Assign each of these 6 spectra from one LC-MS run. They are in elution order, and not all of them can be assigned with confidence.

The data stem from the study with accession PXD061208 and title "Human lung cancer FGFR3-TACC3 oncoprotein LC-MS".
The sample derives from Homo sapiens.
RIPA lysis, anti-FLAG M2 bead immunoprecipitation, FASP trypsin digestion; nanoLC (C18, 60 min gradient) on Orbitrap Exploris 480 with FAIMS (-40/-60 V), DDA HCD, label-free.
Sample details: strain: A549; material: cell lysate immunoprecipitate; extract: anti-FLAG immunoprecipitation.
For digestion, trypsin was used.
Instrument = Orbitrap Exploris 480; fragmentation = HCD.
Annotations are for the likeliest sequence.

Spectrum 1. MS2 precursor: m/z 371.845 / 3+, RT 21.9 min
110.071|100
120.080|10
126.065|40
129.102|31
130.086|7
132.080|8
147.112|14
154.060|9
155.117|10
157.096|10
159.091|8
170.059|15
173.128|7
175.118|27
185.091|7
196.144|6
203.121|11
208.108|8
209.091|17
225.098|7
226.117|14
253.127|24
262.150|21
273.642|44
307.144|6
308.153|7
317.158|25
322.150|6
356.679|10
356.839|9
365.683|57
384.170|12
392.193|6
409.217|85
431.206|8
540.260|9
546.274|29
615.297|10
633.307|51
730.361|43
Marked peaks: nothing assigned
Best candidate: unknown

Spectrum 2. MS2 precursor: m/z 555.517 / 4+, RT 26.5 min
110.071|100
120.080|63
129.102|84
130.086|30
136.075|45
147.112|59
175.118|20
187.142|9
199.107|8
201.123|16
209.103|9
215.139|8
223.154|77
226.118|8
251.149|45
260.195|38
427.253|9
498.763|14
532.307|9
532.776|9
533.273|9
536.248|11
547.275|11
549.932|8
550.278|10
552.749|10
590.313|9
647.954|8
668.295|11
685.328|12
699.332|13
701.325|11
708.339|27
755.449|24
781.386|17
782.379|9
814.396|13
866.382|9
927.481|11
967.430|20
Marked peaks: 110.071 (imm H) | 120.080 (imm F) | 129.102 (y1-H2O) | 130.086 (y1-NH3) | 136.075 (imm Y) | 147.112 (y1) | 201.123 (internal-LS) | 209.103 (internal-AH) | 223.154 (internal-HL-CO) | 251.149 (internal-HL) | 260.195 (y2) | 532.776 (y9++) | 533.273 (y9++ 13C) | 590.313 (y5) | 701.325 (b7-H2O) | 814.396 (y7) | 927.481 (y8)
Best candidate: EGADKAFNSYAHLSHSQDIK selected as M+1 [fairly confident]
Chemical formula: C96H144N28O33; Calculated mass: 2217.0451 Da; From protein: Transcription factor 20 (TCF20, Q9UGU0)

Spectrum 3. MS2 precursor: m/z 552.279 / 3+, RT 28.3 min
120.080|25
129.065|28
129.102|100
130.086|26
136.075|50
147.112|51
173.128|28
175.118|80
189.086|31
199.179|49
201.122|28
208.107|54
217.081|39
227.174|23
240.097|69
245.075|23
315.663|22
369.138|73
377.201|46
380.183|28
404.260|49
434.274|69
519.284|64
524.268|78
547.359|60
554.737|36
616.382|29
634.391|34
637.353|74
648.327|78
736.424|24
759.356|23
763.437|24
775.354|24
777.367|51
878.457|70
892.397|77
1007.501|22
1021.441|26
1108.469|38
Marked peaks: nothing assigned
Best candidate: unidentified

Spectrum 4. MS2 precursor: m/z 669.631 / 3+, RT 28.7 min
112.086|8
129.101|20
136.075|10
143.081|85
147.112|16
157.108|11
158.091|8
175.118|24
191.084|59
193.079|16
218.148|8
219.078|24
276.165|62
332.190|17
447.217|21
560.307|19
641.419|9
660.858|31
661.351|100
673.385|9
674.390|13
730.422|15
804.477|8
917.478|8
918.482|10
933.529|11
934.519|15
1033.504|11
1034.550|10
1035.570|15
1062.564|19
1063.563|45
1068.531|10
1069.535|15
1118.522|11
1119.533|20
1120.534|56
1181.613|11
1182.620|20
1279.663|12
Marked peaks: 129.101 (y1-H2O) | 147.112 (y1) | 730.422 (y6)
Best candidate: EDLNC[+71.0371]QEEEDPMNKLK selected as M+1 [tentative]

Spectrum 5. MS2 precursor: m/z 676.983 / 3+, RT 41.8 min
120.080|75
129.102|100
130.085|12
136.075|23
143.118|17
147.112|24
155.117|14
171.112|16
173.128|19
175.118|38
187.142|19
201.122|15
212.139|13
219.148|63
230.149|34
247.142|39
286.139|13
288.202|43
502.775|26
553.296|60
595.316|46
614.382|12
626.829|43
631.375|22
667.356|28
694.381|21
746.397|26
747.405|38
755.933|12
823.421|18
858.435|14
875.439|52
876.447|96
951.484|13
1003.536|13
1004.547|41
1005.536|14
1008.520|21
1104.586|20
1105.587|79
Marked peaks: 136.075 (imm Y) | 143.118 (a2) | 171.112 (b2) | 175.118 (y1) | 286.139 (b3) | 288.202 (y2) | 595.316 (y5) | 694.381 (y6) | 823.421 (y7) | 951.484 (y8)
Best candidate: VADEMDVM[Oxidation]LGQEVGYSIR selected as M+1 [leaning]; VADEM[Oxidation]DVMLGQEVGYSIR selected as M+1 [doubtful]
From protein: ATP-dependent RNA helicase DHX15 (DHX15, O43143)

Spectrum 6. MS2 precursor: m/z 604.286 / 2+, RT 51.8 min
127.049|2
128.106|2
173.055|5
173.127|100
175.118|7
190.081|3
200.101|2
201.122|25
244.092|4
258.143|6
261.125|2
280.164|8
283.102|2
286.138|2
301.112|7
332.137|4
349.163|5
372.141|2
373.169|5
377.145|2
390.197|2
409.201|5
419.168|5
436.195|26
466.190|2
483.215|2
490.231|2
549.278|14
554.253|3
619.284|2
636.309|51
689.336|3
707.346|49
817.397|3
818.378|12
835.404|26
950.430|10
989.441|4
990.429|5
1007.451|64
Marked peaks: 173.055 (internal-GD) | 173.127 (a2) | 175.118 (y1) | 200.101 (internal-QA) | 201.122 (b2) | 244.092 (internal-DQ) | 258.143 (b3) | 286.138 (internal-LGD) | 301.112 (internal-GDQ) | 332.137 (y2-NH3) | 349.163 (y2) | 373.169 (b4) | 409.201 (y7-H2O++) | 419.168 (y3-NH3) | 436.195 (y3) | 483.215 (b5-H2O) | 549.278 (y4) | 554.253 (b6-H2O) | 619.284 (y5-NH3) | 636.309 (y5) | 689.336 (y6-H2O) | 707.346 (y6) | 817.397 (y7-H2O) | 818.378 (y7-NH3) | 835.404 (y7) | 950.430 (y8) | 989.441 (y9-H2O) | 990.429 (y9-NH3) | 1007.451 (y9)
Best candidate: SLGDQASISC[+71.0371]R [fairly confident]